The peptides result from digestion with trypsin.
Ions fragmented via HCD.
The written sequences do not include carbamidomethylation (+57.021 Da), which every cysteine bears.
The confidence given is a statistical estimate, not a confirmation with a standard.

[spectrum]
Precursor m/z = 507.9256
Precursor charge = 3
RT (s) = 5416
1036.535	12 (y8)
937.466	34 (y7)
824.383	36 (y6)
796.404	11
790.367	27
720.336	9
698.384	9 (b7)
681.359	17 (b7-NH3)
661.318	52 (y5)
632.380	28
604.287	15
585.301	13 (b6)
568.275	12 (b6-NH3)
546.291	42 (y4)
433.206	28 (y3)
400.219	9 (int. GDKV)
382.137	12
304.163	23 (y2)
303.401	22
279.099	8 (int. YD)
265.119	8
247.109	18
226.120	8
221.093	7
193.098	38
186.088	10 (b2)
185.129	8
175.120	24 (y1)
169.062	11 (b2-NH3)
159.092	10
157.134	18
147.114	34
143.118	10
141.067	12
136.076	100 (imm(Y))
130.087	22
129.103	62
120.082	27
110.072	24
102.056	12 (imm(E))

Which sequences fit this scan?
ANGDKVLYDLEER (firm)

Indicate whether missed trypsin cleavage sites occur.
The count is 1, after K5.

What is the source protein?
Serine hydroxymethyltransferase (Shmt, Q9W457), residues 333 to 345 (not unique: other genes encoding it, 1).

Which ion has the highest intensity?
That's imm(Y) at m/z 136.076, in other words the immonium ion of tyrosine.